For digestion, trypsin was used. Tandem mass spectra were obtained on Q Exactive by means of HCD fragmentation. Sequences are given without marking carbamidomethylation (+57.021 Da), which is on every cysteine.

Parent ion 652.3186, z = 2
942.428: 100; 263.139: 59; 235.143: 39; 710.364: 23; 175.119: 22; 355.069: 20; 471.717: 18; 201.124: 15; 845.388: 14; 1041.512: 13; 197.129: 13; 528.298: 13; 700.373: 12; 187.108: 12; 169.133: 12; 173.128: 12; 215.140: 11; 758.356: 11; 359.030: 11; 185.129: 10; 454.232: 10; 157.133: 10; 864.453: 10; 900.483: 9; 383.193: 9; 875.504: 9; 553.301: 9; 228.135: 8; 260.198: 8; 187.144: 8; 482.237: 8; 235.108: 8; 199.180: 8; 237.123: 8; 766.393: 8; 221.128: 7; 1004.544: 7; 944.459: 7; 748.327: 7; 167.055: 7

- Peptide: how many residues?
  Number of residues: 11.

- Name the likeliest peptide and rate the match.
  VYVPSFESYGR - high, 99%

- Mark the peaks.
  [(942.428, "y8"), (263.139, "b2"), (235.143, "a2"), (175.119, "y1"), (471.717, "y8 2+"), (845.388, "y7"), (1041.512, "y9"), (197.129, "VP internal"), (169.133, "VP-CO internal"), (758.356, "y6"), (482.237, "y4"), (235.108, "SF internal")]